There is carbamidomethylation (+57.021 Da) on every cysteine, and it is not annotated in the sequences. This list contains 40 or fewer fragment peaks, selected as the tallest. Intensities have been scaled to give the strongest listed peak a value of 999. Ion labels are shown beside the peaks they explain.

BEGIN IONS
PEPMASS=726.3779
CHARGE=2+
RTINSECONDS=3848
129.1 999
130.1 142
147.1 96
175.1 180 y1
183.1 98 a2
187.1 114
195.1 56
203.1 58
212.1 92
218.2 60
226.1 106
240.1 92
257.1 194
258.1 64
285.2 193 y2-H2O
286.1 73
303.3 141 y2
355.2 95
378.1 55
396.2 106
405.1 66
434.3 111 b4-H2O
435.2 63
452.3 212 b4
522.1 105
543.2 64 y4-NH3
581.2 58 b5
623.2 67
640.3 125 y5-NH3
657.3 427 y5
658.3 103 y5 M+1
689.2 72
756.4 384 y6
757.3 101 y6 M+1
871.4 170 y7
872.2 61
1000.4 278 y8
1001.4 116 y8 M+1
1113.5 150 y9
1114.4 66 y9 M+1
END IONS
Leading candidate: [-17.0265]-QVKIEDVPQEQR
How sure: 99%
Next best: none close
Cleavages seen: 7 of 11 | Organism: Escherichia coli

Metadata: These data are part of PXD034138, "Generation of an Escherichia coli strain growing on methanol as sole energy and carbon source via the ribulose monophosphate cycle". This sample is of Escherichia coli origin. Recorded for this sample: material: cells. The enzyme used for digestion was trypsin. Recorded on Orbitrap Fusion Lumos. Fragments were measured at unit resolution, so match them within 0.5 m/z.